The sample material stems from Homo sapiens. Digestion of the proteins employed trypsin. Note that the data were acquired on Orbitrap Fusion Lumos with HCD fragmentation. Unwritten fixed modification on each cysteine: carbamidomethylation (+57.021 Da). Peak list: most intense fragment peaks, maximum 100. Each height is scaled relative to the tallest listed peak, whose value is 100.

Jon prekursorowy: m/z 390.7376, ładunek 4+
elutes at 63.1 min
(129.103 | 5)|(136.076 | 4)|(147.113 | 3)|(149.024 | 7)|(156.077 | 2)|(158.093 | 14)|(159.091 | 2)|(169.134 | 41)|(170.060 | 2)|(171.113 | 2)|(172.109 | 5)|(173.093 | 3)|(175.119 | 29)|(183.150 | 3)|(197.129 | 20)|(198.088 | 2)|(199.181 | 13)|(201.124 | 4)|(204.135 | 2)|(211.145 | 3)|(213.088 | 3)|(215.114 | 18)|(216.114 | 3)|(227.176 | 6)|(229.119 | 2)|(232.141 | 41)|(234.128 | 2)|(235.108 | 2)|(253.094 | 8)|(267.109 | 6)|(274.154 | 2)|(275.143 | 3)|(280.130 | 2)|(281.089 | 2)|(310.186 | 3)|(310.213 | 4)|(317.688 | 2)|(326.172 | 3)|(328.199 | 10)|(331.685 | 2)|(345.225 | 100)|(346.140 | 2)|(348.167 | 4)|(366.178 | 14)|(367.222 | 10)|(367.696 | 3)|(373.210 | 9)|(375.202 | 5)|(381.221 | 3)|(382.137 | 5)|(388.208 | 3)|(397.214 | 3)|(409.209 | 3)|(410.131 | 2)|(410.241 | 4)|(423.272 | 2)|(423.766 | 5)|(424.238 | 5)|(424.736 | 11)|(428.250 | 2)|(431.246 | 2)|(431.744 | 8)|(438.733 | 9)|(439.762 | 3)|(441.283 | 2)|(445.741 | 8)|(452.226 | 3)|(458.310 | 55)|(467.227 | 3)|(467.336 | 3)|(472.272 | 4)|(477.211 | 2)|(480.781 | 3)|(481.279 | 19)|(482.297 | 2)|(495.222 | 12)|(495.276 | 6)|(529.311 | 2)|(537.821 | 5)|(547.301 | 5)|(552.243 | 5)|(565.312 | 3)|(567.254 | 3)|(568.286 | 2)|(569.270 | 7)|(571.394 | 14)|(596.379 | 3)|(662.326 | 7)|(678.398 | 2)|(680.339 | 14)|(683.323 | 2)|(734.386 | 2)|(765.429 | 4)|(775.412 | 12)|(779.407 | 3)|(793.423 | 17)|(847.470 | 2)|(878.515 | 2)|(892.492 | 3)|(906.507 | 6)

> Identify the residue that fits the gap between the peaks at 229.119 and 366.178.
A gap of 137.059 fits histidine (H), residue mass 137.059.

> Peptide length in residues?
Its length is 14 residues.

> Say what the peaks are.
[(175.119, "y1"), (232.141, "y2"), (345.225, "y3"), (458.310, "y4"), (571.394, "y5"), (229.119, "b2"), (366.178, "b3"), (495.222, "b4"), (552.243, "b5"), (680.339, "b6"), (793.423, "b7"), (397.214, "b7++"), (445.741, "b8++"), (495.276, "b9++"), (158.093, "y1-NH3"), (215.114, "y2-NH3"), (328.199, "y3-NH3"), (441.283, "y4-NH3"), (348.167, "b3-H2O"), (477.211, "b4-H2O"), (662.326, "b6-H2O"), (775.412, "b7-H2O"), (388.208, "b7-H2O++"), (201.124, "a2"), (467.227, "a4"), (765.429, "a7"), (169.134, "internal PV-CO"), (171.113, "internal LG"), (183.150, "internal LP-CO"), (197.129, "internal PV"), (199.181, "internal LL-CO"), (211.145, "internal LP"), (227.176, "internal LL"), (253.094, "internal DH"), (267.109, "internal HQ[Deamidated]"), (310.213, "internal LPV"), (382.137, "internal DHQ[Deamidated]"), (428.250, "internal Q[Deamidated]GKL"), (452.226, "internal HQ[Deamidated]GK")]

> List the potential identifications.
IDHQ[Deamidated]GKLPVLLLGR
Estimated probability: 0.99

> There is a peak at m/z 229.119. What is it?
The peak at m/z 229.119 comes from b2, that is, the first 2 residues (ID), charge 1+.

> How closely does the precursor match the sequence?
The expected m/z is 390.7372, making the error +1.1 ppm.